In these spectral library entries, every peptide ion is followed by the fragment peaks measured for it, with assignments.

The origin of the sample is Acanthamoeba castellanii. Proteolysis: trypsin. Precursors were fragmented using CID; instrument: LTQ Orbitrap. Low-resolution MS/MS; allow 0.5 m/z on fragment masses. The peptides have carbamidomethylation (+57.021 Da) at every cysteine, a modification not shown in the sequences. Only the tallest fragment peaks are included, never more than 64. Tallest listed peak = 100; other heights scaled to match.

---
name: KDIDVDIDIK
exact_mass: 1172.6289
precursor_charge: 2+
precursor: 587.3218
mz_array: [199.26, 226.11, 242.34, 244.23, 260.25, 261.24, 295.27, 321.36, 339.42, 341.36, 375.30, 400.33, 426.21, 454.29, 472.40, 488.43, 489.38, 497.23, 499.91, 508.47, 526.29, 534.24, 540.21, 541.87, 553.37, 554.70, 558.20, 560.38, 570.02, 571.37, 572.62, 579.06, 579.83, 603.46, 604.57, 668.44, 682.49, 686.40, 687.48, 702.47, 703.56, 772.87, 782.55, 783.42, 799.43, 801.40, 817.51, 818.40, 879.56, 886.74, 896.75, 897.52, 899.59, 914.59, 915.55, 916.71, 930.62, 931.68, 1027.62, 1028.65, 1044.83, 1045.65, 1046.58, 1056.65]
intensity_array: [2, 4, 4, 5, 47, 3, 3, 2, 2, 2, 4, 2, 4, 3, 9, 23, 1, 4, 2, 4, 2, 5, 4, 4, 2, 2, 1, 3, 7, 10, 6, 65, 4, 15, 5, 3, 3, 20, 6, 10, 5, 1, 3, 2, 4, 2, 6, 3, 2, 2, 2, 10, 6, 100, 49, 5, 18, 7, 15, 5, 2, 29, 16, 4]
assignment: [null, null, "y2-H2O", "b2", "y2", null, null, null, null, null, "y3", null, null, "b4-H2O", "b4", "y4", "y4+i", null, null, null, null, null, null, null, "b5-H2O", null, null, null, null, "b5", null, null, null, "y5", "y5+i", "b6-H2O", null, "b6", "b6+i", "y6", "y6+i", null, "b7-NH3", null, null, null, "y7", "y7+i", null, null, null, "b8-NH3", null, "b8", "b8+i", null, "y8", "y8+i", "b9", null, null, "y9", "y9+i", null]
How sure: confident

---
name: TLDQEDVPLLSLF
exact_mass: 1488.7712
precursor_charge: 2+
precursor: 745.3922
mz_array: [270.73, 328.31, 351.20, 393.40, 395.44, 427.10, 455.21, 458.29, 479.34, 496.28, 502.40, 506.15, 508.45, 537.66, 569.28, 570.20, 606.23, 649.62, 653.85, 654.46, 662.85, 670.46, 671.53, 678.89, 689.38, 690.62, 723.05, 738.76, 765.32, 773.61, 784.73, 788.67, 793.03, 801.44, 802.20, 805.88, 819.65, 828.58, 835.60, 849.61, 868.71, 869.76, 881.29, 885.67, 898.72, 899.71, 914.71, 916.63, 918.86, 1004.87, 1011.53, 1012.27, 1032.62, 1048.64, 1093.71, 1124.61, 1136.96, 1181.85, 1193.57, 1224.78, 1268.85, 1270.01, 1312.99, 1372.82]
intensity_array: [10, 6, 2, 2, 4, 26, 4, 5, 6, 19, 4, 2, 40, 7, 5, 7, 2, 4, 84, 10, 16, 7, 2, 3, 91, 2, 9, 3, 4, 3, 7, 5, 20, 100, 3, 21, 41, 3, 2, 6, 11, 3, 16, 5, 4, 3, 2, 5, 6, 3, 4, 3, 7, 9, 6, 41, 4, 2, 35, 6, 10, 3, 6, 10]
assignment: [null, null, null, null, null, null, null, "b4", "y4", null, null, null, null, null, "b5-H2O", "b5-NH3", null, null, null, null, null, null, null, null, "y6", null, null, null, null, null, null, "y7", null, "b7", null, null, null, null, null, null, null, null, "b8-NH3", "y8-H2O", null, null, null, null, null, null, "b9", null, "y9", null, null, "b10", null, null, "b11-H2O", null, null, null, null, null]
How sure: confident

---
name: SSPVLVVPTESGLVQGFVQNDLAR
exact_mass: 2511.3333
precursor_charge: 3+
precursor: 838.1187
mz_array: [340.15, 359.34, 510.87, 565.30, 574.60, 583.39, 588.34, 637.57, 638.60, 648.41, 654.39, 663.62, 664.45, 681.34, 682.51, 690.63, 695.30, 706.49, 716.38, 718.99, 725.37, 747.66, 750.42, 756.14, 774.41, 787.65, 798.64, 807.17, 812.72, 815.49, 816.76, 820.56, 826.77, 908.01, 916.22, 917.06, 919.42, 936.21, 965.73, 966.64, 969.54, 997.04, 1004.04, 1015.23, 1019.69, 1020.74, 1038.05, 1071.70, 1099.53, 1114.70, 1116.80, 1134.11, 1134.91, 1141.74, 1155.90, 1169.81, 1170.58, 1200.73, 1273.77, 1274.63, 1275.70, 1389.82, 1413.83, 1657.11]
intensity_array: [4, 5, 5, 6, 8, 32, 5, 9, 6, 7, 6, 6, 11, 6, 21, 14, 7, 6, 21, 6, 7, 8, 5, 8, 17, 9, 7, 8, 10, 16, 15, 6, 5, 7, 100, 22, 11, 5, 85, 12, 4, 6, 6, 12, 13, 21, 5, 5, 10, 8, 7, 7, 6, 8, 28, 7, 15, 5, 12, 12, 11, 6, 6, 5]
assignment: [null, "y3", null, null, null, "b6", "y5", null, null, null, null, null, "b7-H2O", null, "b7", null, null, null, "y6", null, null, "b15²⁺", null, null, null, null, null, null, null, "y7", "y15²⁺", null, null, null, "y17²⁺", null, null, null, "y18²⁺", null, null, null, null, "y19²⁺", "y9", null, null, "y20²⁺", null, null, null, "b22²⁺", null, null, null, null, null, null, null, null, null, null, null, null]
How sure: confident

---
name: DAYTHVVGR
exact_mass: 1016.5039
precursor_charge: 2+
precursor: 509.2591
mz_array: [159.11, 187.15, 232.18, 233.13, 249.21, 284.22, 305.17, 331.25, 334.53, 350.18, 367.10, 379.28, 394.10, 398.72, 408.04, 413.28, 416.41, 430.35, 431.26, 432.53, 443.07, 451.09, 451.93, 453.02, 456.56, 465.65, 467.52, 473.01, 474.61, 479.35, 481.31, 484.18, 485.97, 488.27, 490.95, 491.85, 493.18, 494.01, 500.16, 501.01, 526.80, 534.36, 540.39, 567.37, 570.25, 571.54, 578.30, 585.11, 588.48, 645.94, 668.49, 669.52, 687.47, 688.73, 689.49, 695.52, 697.49, 704.41, 716.37, 768.47, 769.58, 831.40, 832.22, 866.85]
intensity_array: [7, 12, 20, 8, 8, 41, 7, 41, 9, 11, 8, 7, 11, 6, 7, 8, 100, 26, 9, 8, 7, 20, 60, 18, 17, 7, 10, 8, 14, 8, 12, 16, 30, 26, 62, 47, 15, 18, 67, 62, 9, 11, 7, 59, 11, 9, 8, 10, 18, 12, 61, 12, 10, 10, 12, 11, 7, 6, 6, 7, 8, 18, 12, 6]
assignment: ["a2", "b2", "y2", null, null, "y5²⁺", null, "y3", null, "b3", null, null, null, null, null, "y4-NH3", "y7²⁺", "y4", "y4+i", null, null, "b4", "y8²⁺", null, null, null, null, null, null, null, null, null, null, null, null, null, null, null, "precursor-H2O²⁺", null, null, null, null, "y5", "b5-H2O", null, null, null, "b5", null, "y6", "y6+i", "b6", null, null, null, null, null, null, "b7-H2O", null, "y7", "y7+i", null]
How sure: confident